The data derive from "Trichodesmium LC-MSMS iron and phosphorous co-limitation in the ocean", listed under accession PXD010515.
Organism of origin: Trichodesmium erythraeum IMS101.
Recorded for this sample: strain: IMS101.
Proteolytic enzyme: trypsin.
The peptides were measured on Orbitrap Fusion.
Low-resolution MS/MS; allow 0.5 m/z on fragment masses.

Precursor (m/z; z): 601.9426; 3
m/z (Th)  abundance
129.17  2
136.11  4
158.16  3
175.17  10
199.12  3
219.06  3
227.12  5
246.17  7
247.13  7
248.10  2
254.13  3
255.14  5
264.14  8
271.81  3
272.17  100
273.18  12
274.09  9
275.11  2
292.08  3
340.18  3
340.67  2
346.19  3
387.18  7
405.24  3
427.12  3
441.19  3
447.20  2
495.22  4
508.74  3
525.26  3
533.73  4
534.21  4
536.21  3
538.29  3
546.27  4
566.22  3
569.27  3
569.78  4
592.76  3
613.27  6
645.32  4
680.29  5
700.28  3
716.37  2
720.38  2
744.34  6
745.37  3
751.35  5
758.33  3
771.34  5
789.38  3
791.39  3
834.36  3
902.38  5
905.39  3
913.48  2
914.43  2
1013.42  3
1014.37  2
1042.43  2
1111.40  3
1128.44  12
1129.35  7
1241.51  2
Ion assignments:
175.17	y1 +R
272.17	y2 +P
720.38	y6
834.36	y7 +N
905.39	y8 +A
1042.43	y9 +H
292.08	b2 +QY
405.24	b3 +L
254.13	y2-H2O
255.14	y2-NH3
613.27	b5-H2O
744.34	b6-H2O
264.14	a2
136.11	imm Y
Putative peptide: QYLPEMHANAFDDPR (confidence 0.98)
Modifications: none; Molecular formula: C79H114N22O25S; Precursor mass error: +0.7 ppm; Share of listed intensity explained: 44%; Bonds covered: 8 of 14; Source protein: Polyamine aminopropyltransferase (speE, Q117N7); Residues: 124-138; Species: Trichodesmium erythraeum; Precursor neutral mass: 1802.806 Da; Order not fixed by the main ion series: Q1-Y2, P4-M6, A10-D13